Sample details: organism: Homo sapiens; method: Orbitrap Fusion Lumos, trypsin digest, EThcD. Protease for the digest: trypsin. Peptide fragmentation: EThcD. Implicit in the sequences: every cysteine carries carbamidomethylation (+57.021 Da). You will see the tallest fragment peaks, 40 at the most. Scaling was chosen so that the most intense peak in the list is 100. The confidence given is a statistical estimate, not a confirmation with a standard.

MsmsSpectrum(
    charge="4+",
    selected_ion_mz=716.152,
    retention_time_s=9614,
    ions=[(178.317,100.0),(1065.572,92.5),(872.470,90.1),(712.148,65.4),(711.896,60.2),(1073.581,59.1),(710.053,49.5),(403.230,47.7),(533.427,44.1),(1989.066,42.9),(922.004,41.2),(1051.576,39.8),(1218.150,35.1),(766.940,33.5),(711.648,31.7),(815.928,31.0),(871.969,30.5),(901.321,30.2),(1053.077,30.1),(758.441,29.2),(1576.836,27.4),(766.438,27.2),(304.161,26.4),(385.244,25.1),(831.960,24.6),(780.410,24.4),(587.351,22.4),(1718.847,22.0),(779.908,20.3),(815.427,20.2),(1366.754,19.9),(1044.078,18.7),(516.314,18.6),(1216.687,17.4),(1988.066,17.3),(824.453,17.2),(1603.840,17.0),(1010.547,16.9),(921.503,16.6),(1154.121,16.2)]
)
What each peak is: 831.96 y15++; 766.44 z14++; 1053.08 z19++; 758.44 c7; 1216.69 c11; 1010.55 c18++; 1154.12 c21++ +SSL; 1218.15 c22++ +Q; 1366.75 c25++ +LAL; 711.65 parent-H2O++++; 711.90 parent-NH3++++; 712.15 parent-NH3++++ 13C; 766.94 z14++ 13C
ID: AKDLLAELMTIDNPQVIHSSLQLALK 0.90
Modified residues: none
Precursor neutral mass: 2860.579 Da
Residues the ladder does not order: A1-E7, L8-I11, N13-H18, S19-L21, L23-L25